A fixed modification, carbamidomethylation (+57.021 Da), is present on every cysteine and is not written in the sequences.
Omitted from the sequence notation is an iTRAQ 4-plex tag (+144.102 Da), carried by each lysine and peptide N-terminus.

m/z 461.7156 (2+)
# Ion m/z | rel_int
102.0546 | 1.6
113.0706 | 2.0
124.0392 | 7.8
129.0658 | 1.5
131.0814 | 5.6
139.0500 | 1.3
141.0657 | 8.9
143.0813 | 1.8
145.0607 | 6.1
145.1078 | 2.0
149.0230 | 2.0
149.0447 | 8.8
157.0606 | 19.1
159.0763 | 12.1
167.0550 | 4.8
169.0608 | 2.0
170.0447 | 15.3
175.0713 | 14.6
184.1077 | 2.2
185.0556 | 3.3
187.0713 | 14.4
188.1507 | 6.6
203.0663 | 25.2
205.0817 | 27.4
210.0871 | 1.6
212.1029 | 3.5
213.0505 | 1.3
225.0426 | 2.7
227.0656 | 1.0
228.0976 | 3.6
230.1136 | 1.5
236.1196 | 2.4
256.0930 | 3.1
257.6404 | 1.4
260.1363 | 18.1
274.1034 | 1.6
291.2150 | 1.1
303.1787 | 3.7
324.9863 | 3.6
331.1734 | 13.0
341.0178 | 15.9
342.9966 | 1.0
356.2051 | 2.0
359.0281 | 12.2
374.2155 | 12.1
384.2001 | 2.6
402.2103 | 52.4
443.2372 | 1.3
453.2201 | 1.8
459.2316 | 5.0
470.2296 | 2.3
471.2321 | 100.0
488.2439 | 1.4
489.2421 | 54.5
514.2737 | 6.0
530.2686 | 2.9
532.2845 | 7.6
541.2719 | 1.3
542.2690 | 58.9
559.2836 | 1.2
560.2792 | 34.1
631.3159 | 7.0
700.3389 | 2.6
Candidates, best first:
1. DAASAASDA: confident
Elemental formula: C33[13C]3H59N10[15N]O17
Share of listed intensity explained: 76%
Backbone bonds with an ion: 7 of 8
Source protein: Nucleolar pre-ribosomal-associated protein 1 (URB1, O60287)
Location: 2263-2271
Taxon: Homo sapiens
Order not fixed by the main ion series: D8-A9
Explained peaks:
internal AS-CO 131.0814
internal AS-H2O 141.0657
internal AA 143.0813
cleaved tag 145.1078
internal AS 159.0763
internal SD-CO 175.0713
internal SD-H2O 185.0556
y2-H2O 187.0713
internal SD 203.0663
y2 205.0817
internal AAS-H2O 212.1029
internal AAS 230.1136
b1 260.1363
y3-H2O 274.1034
a2 303.1787
b2 331.1734
a3 374.2155
b3-H2O 384.2001
b3 402.2103
b4-H2O 471.2321
b4 489.2421
a5 532.2845
b5-H2O 542.2690
b5 560.2792
b6 631.3159
b7-H2O 700.3389

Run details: The sample was taken from Homo sapiens. Quantitative proteomics comparing a metastatic clone of the colorectal cancer cell line HCT116 with its non-metastatic parent clone. Samples were iTRAQ 4-plex labelled (metastatic: 116/117. Sample conditions: strain: HCT116; material: cells; health: colorectal cancer; itraq mix: metastatic clone (116, 117) vs non-metastatic parent clone (114, 115). The proteins had been digested by trypsin. Instrument | LTQ Orbitrap Velos.